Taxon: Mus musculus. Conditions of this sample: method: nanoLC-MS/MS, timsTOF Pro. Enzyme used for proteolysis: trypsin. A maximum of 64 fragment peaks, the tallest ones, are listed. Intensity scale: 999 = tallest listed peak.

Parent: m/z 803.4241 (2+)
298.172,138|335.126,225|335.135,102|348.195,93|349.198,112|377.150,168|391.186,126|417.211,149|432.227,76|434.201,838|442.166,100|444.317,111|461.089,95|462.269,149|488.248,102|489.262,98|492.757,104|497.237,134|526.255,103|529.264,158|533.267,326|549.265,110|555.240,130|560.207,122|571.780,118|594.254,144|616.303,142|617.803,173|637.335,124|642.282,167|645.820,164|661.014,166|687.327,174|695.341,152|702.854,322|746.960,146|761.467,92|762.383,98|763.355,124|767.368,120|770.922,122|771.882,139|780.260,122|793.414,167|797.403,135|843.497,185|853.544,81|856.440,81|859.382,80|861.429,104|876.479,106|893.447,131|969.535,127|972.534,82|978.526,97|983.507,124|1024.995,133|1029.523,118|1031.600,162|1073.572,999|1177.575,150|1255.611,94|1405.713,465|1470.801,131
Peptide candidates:
1. [Carbamidomethyl]-YNVVTEGNDIALLK (prob. 0.40)
2. something unlisted (prob. 0.60)
Measured neutral mass: 1604.834 Da
Interpreted peaks: 335.135 (b2), 434.201 (b3), 444.317 (y4), 533.267 (b4), 616.303 (b5-H2O), 763.355 (b6), 843.497 (y8), 972.534 (y9), 1073.572 (y10)